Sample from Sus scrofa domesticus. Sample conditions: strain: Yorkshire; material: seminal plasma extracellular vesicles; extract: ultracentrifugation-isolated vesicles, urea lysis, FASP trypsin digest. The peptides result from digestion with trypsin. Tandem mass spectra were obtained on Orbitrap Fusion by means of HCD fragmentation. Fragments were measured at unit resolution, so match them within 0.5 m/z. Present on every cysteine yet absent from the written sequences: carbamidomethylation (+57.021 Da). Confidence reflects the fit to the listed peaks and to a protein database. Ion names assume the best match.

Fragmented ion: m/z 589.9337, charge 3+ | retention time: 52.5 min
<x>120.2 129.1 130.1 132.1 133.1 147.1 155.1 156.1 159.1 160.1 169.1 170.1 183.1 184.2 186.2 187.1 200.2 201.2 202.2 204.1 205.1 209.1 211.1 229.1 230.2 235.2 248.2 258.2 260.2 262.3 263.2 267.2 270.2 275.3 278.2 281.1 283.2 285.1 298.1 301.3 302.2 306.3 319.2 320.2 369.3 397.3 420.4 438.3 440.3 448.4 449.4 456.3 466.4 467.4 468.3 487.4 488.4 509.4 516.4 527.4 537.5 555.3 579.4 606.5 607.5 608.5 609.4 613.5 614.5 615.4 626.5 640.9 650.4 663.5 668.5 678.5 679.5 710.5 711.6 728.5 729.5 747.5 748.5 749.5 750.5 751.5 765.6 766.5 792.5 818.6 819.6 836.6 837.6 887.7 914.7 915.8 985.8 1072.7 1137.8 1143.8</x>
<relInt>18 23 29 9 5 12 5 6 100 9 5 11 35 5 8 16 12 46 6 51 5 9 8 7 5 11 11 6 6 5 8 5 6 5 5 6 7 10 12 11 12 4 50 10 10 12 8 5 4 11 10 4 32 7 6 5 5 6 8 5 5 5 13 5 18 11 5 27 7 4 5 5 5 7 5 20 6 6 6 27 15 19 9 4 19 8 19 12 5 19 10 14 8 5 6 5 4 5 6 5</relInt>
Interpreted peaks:
147.1: y1
204.1: y2
319.2: y3
466.4: y4
613.5: y5
728.5: y6
914.7: y7
1072.7: y9
1143.8: y10
640.9: y11++
229.1: b2
488.4: b4
130.1: y1-NH3
301.3: y3-H2O
302.2: y3-NH3
448.4: y4-H2O
710.5: y6-H2O
607.5: b5-H2O
678.5: b6-H2O
765.6: b7-H2O
201.2: a2
120.2: imm(F)
159.1: imm(W)
467.4: y4 13C
614.5: y5 13C
679.5: b6-H2O 13C
729.5: y6 13C
915.8: y7 13C
Best hit: EVVCHASAWDFFN[Deamidated]GK
Match probability: 98%
Modified residues: deamidation on N13
Theoretical neutral mass: 1766.7723 Da
Precursor error: +4.0 ppm
Bond coverage: 11 of 14
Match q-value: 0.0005
Precursor neutral mass: 1766.779 Da
Order taken from the database: E1-V2, V3-C4, S7-A8